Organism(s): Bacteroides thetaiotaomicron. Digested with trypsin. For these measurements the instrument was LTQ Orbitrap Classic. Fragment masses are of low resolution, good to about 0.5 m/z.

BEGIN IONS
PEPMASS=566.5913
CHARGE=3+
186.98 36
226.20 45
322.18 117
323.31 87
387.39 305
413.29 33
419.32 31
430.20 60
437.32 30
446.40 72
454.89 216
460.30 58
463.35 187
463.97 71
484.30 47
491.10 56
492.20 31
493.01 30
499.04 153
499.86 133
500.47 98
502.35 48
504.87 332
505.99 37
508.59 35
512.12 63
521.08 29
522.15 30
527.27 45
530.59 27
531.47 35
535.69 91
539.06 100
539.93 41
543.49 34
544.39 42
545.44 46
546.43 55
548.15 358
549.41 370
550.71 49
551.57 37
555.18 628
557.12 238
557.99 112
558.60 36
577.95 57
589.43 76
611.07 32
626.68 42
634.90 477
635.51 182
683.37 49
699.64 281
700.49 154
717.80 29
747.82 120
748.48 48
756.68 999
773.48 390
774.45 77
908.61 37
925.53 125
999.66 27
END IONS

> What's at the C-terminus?
Arginine (R).

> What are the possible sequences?
GENENRPQPSENGNR
Confidence: confident, 99%

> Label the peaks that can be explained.
387.39: y7++, 413.29: b4-NH3, 430.20: b4, 460.30: y4, 463.35: b8++, 504.87: y13+++, 527.27: b5-NH3, 544.39: b5, 555.18: b10++, 577.95: y10++, 589.43: y5, 634.90: y11++, 683.37: b6-NH3, 699.64: y12++, 756.68: y13++, 773.48: y7, 774.45: y7 isotope, 925.53: b8

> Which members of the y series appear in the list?
y4, y5, y7, y10, y11, y12 and y13.